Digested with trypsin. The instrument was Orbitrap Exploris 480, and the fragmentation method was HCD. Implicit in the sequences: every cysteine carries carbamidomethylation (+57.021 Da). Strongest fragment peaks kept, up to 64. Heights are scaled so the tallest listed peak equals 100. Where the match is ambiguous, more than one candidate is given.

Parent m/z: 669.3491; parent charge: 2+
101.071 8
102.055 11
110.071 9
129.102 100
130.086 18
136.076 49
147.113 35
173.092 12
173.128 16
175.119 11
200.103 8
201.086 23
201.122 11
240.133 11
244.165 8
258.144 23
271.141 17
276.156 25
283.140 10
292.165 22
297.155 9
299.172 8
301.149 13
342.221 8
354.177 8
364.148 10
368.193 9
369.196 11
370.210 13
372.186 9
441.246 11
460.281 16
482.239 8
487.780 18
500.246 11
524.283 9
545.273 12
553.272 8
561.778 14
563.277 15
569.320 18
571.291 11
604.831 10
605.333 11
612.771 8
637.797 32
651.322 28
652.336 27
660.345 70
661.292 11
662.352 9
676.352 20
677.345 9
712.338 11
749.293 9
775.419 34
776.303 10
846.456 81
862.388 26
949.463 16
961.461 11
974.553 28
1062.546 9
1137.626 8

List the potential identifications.
EAYKAVTDAIEK - 99%

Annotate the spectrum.
y1 +K (147.113) | y2 +E (276.156) | y4 +AI (460.281) | y6 +TD (676.352) | y7 +V (775.419) | y8 +A (846.456) | y9 +K (974.553) | y9^2 (487.780) | y10 +Y (1137.626) | y11^2 +A (604.831) | b2 +EA (201.086) | b3 +Y (364.148) | b5 +KA (563.277) | b6 +V (662.352) | b9 +TDA (949.463) | b10 +I (1062.546) | y1-18 (129.102) | y1-17 (130.086) | y2-18 (258.144) | b5-18 (545.273) | a1 (102.055) | a2 (173.092) | precursor-18^2 (660.345) | internal VT-28 (173.128) | internal VT (201.122) | internal YK (292.165) | immonium Y (136.076) | y11^2 13C (605.333)

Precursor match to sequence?
Computed m/z 669.3510, giving -2.8 ppm error.

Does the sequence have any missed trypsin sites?
Yes, 1; the enzyme did not cut after K4.